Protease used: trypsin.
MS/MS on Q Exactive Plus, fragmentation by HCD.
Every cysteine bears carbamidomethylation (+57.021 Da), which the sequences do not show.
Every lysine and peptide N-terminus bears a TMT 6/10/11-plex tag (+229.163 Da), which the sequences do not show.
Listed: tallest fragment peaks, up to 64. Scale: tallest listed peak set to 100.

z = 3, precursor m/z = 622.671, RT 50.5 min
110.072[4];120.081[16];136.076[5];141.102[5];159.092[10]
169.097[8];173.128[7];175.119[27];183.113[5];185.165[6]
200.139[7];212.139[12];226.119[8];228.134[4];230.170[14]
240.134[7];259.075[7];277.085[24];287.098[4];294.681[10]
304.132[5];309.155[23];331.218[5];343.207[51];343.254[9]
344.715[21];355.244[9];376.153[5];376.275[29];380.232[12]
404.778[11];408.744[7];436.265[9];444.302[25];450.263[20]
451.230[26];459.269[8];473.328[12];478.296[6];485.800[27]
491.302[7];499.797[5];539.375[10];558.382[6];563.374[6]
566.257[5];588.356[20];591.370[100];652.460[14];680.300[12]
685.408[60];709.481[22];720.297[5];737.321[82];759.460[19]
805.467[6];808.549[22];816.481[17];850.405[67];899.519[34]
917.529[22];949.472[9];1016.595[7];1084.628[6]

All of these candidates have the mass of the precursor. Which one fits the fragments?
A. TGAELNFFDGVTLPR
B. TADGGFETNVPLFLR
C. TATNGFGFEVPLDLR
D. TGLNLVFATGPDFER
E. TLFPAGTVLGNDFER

Select E (TLFPAGTVLGNDFER).

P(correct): 0.99
Explained peaks: b3 at 591.37, y6 at 737.32, y7 at 850.41, b7-H2O at 899.52, y1 at 175.12, y3 at 451.23, b2 at 444.30, b7 at 917.53, b5 at 759.46, b6 at 816.48, imm. F at 120.08, tag ion at 230.17, y5 at 680.30, y8 at 949.47, y3++ at 226.12, int(PA) at 169.10, b8 at 1016.60, a3 at 563.37, int(PA-CO) at 141.10, y4 at 566.26, y6-NH3 at 720.30, b1 at 331.22, int(GND) at 287.10
Likely interfering peptide: LPVIGVM(ox)EVPPDK, 3+, precursor 623.37. Ions: y1 at 376.28, y2 at 491.30, b3 at 539.38, y3 at 588.36, b4 at 652.46, y4 at 685.41, b5 at 709.48, b6 at 808.55, b8 at 1084.63